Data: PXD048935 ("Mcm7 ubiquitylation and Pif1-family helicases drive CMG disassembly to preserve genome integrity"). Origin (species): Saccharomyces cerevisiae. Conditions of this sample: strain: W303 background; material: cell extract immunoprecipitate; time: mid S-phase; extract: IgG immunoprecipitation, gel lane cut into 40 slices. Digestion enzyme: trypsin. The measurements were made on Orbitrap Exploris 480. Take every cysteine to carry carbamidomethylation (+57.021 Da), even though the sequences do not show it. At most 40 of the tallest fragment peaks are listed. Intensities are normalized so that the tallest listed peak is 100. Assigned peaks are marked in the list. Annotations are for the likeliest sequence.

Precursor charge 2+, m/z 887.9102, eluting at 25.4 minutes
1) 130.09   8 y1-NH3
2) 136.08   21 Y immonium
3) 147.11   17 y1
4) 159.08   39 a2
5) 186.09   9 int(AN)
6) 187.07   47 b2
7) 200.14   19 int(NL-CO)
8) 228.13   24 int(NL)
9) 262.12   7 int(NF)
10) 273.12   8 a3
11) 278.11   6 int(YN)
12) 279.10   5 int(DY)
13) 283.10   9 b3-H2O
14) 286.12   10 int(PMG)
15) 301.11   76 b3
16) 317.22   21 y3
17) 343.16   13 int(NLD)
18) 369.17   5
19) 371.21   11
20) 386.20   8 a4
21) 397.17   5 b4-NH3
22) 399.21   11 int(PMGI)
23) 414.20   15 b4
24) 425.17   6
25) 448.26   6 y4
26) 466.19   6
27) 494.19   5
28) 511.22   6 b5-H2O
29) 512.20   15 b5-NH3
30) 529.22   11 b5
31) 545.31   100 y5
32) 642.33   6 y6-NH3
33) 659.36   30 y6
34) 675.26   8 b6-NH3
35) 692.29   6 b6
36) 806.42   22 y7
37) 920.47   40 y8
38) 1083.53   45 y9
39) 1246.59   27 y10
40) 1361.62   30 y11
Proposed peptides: {"DANLDYYNFNPMGIK": "99%"}
Elemental formula: C80H115N19O25S
Theoretical neutral mass: 1773.8032 Da
Precursor error: +1.5 ppm
Matched intensity: 96%
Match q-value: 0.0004
Protein match: DNA polymerase alpha-binding protein (CTF4, Q01454)
Residues whose order the peaks leave open: D1-A2, G13-I14